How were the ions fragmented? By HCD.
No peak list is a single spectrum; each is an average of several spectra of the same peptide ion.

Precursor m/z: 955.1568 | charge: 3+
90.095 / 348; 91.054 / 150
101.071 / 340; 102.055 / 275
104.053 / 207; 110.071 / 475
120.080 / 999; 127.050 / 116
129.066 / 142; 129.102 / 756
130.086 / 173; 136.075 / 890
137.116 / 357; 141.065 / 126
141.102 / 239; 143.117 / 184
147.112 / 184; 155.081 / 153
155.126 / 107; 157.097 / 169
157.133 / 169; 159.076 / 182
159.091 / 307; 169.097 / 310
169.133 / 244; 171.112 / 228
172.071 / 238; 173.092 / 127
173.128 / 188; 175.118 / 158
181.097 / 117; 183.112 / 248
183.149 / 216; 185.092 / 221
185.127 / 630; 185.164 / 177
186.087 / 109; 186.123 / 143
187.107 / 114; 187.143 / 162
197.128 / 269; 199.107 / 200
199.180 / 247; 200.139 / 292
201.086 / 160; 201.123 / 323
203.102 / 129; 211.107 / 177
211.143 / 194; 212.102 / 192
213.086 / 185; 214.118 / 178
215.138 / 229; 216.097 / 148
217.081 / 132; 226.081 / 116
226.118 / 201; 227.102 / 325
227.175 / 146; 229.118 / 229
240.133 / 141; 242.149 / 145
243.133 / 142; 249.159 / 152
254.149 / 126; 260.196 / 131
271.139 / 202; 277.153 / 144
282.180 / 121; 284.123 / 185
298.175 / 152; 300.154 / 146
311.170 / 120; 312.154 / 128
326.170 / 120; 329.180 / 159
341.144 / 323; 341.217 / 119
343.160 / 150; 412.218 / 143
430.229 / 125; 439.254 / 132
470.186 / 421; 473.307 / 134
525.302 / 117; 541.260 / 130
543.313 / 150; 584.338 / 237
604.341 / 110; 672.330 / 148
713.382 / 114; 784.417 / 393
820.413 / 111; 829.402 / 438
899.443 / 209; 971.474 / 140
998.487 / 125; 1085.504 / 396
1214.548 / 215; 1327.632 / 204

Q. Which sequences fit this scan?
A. TTINLVPENEVLNVLEGEDAETNALR[+10.0083] (0.99)

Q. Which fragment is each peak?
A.
- imm. E, 102.055
- b2-H2O+, 185.092
- y1+, 185.127
- b2+, 203.102
- y4++, 242.149
- b3-H2O+, 298.175
- b4-H2O+, 412.218
- b4+, 430.229
- b5-H2O+, 525.302
- b5+, 543.313
- y5+, 584.338
- y6+, 713.382
- y7+, 784.417
- y8+, 899.443
- y18++, 998.487
- y10+, 1085.504
- y11+, 1214.548
- y12+, 1327.632